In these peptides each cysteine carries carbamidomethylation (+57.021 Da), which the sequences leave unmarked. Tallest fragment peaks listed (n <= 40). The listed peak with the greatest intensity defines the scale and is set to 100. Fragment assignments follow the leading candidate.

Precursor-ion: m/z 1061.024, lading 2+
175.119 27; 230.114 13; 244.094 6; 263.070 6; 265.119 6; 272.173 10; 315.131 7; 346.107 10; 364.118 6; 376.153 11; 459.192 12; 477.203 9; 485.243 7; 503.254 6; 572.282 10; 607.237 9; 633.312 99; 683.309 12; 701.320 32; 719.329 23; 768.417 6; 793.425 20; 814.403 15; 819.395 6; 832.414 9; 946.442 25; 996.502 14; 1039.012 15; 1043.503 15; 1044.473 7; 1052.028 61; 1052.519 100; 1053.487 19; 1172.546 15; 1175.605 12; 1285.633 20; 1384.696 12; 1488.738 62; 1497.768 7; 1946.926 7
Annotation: 175.119 y1, 244.094 internal-NE, 265.119 a2, 315.131 internal-NEA, 607.237 b5, 633.312 y5, 793.425 y14++, 819.395 b7, 946.442 y8, 996.502 y17++, 1052.028 precursor-H2O++, 1052.519 precursor-NH3++, 1172.546 y10-NH3, 1175.605 b10, 1285.633 y11-NH3, 1384.696 y12-NH3, 1488.738 b13, 1946.926 b17
Interpretation: EYNEALVLSRPTDTWGNR, probability 0.90
Mods: none; Elemental formula: C92H141N27O31; Intensity explained: 66%; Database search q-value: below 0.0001; From protein: 30K protein 3 (H9B436); Protein positions: 215-232; Protein's organism: Bombyx mori; Order not fixed by the main ion series: Y2-E4, L6-V7, L8-R10, P11-D13, T14-N17

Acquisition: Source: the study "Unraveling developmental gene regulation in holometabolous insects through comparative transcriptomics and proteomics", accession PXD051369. Organism(s): Bombyx mori. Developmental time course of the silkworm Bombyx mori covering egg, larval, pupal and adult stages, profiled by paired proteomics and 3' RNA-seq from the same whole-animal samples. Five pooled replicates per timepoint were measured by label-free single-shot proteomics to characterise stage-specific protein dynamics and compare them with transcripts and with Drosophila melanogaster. The proteins were cleaved with trypsin. The instrument in this experiment was Orbitrap Exploris 480; ions were fragmented by HCD.